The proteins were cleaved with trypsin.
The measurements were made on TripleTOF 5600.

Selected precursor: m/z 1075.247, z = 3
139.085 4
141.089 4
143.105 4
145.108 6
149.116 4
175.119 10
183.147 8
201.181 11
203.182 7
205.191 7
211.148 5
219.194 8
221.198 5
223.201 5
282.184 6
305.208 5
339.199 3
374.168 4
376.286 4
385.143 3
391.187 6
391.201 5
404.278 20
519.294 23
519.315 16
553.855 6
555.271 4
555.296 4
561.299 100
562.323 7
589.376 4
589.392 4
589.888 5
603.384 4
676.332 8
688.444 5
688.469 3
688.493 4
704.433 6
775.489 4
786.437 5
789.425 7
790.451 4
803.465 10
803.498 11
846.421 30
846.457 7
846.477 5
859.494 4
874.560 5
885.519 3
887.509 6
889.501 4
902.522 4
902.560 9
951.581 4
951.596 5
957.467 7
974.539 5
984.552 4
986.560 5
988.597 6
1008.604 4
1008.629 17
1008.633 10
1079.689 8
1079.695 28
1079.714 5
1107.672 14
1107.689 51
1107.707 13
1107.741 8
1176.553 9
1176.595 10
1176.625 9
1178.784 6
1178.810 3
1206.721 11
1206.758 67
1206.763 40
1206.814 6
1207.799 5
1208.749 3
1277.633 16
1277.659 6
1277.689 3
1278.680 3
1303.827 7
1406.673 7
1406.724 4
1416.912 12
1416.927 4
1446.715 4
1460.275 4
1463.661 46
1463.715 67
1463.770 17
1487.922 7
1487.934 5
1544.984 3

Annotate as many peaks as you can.
175.119 y_1 | 391.187 y_3 | 561.299 y_5 | 676.332 y_6 | 789.425 y_7 | 846.421 y_8 | 1176.595 y_11 | 1277.633 y_12 | 1406.673 y_13 | 1463.715 y_14 | 404.278 b_1 | 519.315 b_2 | 951.596 b_3 | 1008.629 b_4 | 1107.707 b_5 | 1206.763 b_6 | 1303.827 b_7 | 1416.912 b_8 | 1487.934 b_9 | 1544.984 b_10 | 374.168 y_3-NH3 | 957.467 y_9-NH3 | 376.286 a_1 | 688.469 int. K[iTRAQ8plex]GVV

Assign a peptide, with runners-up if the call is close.
* [iTRAQ8plex]-VDK[iTRAQ8plex]GVVPLAGTDGETTTQGLDGLSER: strong

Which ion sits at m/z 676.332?
Peak at m/z 676.332, assigned y_6: the last 6 residues (DGLSER), charge 1+.